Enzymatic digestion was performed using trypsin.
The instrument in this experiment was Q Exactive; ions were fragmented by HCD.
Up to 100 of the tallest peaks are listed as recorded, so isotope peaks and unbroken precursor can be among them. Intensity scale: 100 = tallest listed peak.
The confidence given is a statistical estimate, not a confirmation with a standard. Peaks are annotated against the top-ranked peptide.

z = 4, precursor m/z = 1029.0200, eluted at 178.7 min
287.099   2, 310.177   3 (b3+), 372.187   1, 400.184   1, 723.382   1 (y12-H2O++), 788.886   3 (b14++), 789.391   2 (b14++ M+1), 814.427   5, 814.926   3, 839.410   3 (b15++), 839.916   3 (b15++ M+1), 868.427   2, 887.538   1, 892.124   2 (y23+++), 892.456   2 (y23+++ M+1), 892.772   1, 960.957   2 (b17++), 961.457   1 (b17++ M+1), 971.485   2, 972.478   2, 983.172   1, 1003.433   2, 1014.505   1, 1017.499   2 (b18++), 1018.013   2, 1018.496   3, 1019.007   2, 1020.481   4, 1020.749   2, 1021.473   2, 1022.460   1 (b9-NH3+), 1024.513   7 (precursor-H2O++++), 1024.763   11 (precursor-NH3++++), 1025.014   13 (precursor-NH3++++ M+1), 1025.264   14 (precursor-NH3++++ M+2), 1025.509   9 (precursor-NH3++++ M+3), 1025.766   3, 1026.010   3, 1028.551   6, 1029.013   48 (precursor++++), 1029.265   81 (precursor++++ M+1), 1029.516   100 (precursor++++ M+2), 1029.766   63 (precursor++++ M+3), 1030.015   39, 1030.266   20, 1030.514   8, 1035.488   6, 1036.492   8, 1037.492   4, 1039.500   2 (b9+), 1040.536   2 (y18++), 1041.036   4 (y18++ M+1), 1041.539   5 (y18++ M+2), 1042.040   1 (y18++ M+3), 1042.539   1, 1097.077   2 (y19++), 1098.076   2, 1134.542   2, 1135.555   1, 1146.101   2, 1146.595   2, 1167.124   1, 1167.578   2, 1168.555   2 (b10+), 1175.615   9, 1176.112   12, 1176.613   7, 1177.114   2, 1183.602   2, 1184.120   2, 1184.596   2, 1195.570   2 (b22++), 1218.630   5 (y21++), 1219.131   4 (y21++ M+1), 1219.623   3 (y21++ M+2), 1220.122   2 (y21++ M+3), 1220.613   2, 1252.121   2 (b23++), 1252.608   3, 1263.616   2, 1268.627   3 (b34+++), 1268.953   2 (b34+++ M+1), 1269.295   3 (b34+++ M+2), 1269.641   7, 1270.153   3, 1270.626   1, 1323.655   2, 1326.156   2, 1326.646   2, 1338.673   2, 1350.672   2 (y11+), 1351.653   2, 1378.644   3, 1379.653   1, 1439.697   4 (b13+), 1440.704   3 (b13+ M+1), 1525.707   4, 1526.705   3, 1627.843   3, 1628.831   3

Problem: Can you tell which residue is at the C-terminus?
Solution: The residue is lysine (K).

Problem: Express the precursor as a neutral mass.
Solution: M = (m/z − 1.00728) × 4 = 4112.051 Da.

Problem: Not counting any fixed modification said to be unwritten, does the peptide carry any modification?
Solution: Yes, specifically cyclisation to pyroglutamate on the N-terminus.

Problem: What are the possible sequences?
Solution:
- (pyro)-QVVSRDLEEETGLHTGWIQNGGLFIASNQQRLNEYK | very high

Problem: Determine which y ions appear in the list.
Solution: y11, y18, y19, y21 and y23.

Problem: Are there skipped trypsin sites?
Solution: The number of missed sites is 2: after R5 and R31.

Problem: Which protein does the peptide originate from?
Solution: Sarcosine dehydrogenase, mitochondrial (Sardh, Q99LB7), residues 132 to 167.